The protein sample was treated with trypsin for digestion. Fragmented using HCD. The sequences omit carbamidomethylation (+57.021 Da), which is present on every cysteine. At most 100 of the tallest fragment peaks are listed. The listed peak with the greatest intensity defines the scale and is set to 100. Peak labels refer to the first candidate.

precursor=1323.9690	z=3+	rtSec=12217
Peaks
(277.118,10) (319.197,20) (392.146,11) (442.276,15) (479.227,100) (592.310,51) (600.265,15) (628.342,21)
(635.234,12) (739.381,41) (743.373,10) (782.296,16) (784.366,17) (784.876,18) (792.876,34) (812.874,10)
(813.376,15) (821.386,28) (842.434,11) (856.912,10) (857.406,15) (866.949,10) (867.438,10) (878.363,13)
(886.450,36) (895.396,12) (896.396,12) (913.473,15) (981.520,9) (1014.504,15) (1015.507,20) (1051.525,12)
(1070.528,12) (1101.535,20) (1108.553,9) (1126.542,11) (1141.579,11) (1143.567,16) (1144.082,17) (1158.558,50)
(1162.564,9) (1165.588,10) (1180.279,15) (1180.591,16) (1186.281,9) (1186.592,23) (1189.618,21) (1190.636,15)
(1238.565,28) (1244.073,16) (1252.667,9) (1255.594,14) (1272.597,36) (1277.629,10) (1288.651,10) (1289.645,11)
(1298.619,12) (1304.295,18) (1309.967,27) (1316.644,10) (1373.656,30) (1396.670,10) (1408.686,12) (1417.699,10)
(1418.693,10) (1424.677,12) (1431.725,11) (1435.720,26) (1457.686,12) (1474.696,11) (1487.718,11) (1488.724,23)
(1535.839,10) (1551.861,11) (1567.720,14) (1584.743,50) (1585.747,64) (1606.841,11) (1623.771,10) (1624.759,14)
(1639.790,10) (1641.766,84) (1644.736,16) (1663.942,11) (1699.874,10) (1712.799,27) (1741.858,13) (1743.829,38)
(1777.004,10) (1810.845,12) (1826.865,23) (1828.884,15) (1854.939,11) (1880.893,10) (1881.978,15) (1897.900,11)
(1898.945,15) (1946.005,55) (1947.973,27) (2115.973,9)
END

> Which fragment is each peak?
mz,ion
319.197,y3
479.227,y4
592.310,y5
739.381,y6
886.450,y7
1014.504,y8
1101.535,y9
1158.558,y10
1272.597,y11
1373.656,y12
1487.718,y13
1584.743,y14
792.876,y14++
1641.766,y15
821.386,y15++
1712.799,y16
856.912,y16++
1826.865,y17
1897.900,y18
2115.973,y20
277.118,b2
392.146,b3
635.234,b5
782.296,b6
895.396,b7
1316.644,b10
1417.699,b11
1474.696,b12
1741.858,b15
1854.939,b16
1255.594,y11-NH3
1567.720,y14-NH3
784.366,y14-NH3++
1623.771,y15-H2O
1624.759,y15-NH3
812.874,y15-NH3++
1880.893,y18-NH3
878.363,b7-NH3
1162.564,b9-NH3
1298.619,b10-H2O
1457.686,b12-NH3
813.376,y15-NH3++ 13C
857.406,y16++ 13C
896.396,b7 13C
1418.693,b11 13C
1585.747,y14 13C

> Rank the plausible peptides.
1) FEDENFILK(+43.01)HTGPGILSMANAGPNTNGSQFFICTAK	99%